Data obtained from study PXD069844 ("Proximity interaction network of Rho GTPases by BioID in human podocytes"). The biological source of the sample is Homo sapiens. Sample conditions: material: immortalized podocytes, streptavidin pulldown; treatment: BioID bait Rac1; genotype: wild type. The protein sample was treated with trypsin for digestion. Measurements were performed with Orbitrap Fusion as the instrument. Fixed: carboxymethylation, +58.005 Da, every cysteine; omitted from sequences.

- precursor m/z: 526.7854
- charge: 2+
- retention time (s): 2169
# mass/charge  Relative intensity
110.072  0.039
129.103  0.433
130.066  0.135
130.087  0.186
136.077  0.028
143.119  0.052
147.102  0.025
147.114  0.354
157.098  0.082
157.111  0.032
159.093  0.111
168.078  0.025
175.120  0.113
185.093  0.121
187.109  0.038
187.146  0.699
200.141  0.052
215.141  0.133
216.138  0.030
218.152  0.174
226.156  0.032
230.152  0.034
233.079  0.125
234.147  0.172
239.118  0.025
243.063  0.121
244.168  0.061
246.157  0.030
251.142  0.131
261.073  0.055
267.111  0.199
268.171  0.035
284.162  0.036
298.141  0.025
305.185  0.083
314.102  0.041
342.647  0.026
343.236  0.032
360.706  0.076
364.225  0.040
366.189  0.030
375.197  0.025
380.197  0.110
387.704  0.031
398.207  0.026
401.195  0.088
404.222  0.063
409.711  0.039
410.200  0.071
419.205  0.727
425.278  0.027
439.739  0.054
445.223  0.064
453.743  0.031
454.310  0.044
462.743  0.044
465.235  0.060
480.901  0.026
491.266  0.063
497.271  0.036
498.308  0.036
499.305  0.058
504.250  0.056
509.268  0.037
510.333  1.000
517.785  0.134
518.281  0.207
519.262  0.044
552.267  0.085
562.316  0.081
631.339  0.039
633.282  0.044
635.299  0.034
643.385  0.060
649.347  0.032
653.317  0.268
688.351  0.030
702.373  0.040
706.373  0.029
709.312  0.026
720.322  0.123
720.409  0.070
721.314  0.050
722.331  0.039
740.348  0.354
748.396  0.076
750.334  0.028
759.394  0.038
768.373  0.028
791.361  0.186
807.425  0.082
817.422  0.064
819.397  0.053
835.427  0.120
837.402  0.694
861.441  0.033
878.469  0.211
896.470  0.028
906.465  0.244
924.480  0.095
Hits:
1. RKYNWSAK	firm, 99%
PTMs: none | Elemental formula: C48H73N15O12 | Monoisotopic mass: 1051.5563 Da | Mass error: -0.1 ppm | Explained intensity: 26% | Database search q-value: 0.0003 | Protein: Large ribosomal subunit protein eL37 (RPL37, P61927) | Taxon: Homo sapiens | Observed mass: 1051.556 Da | Order not shown by the fragments: Y3-N4
Peaks accounted for:
y1-H2O: 129.103
y1: 147.114
b7: 906.465
a7: 878.469
prec-NH3++: 518.281
y1-NH3: 130.087
y2: 218.152
prec-H2O++: 517.785
b6: 835.427
imm. W: 159.093
y3: 305.185
b4: 562.316
b5: 748.396
b7-NH3++: 445.223
b6-H2O: 817.422
y4: 491.266
y2-H2O: 200.141
b5-NH3++: 366.189
imm. Y: 136.077
y6: 768.373
y7: 896.470
Further peaks fit a co-eluting peptide: TLPSTSSSGSK, charge 2, m/z 526.27; its peaks: b2 215.141, y2 234.147, y5 465.235, y6 552.267, y7 653.317, y8 740.348, y9 837.402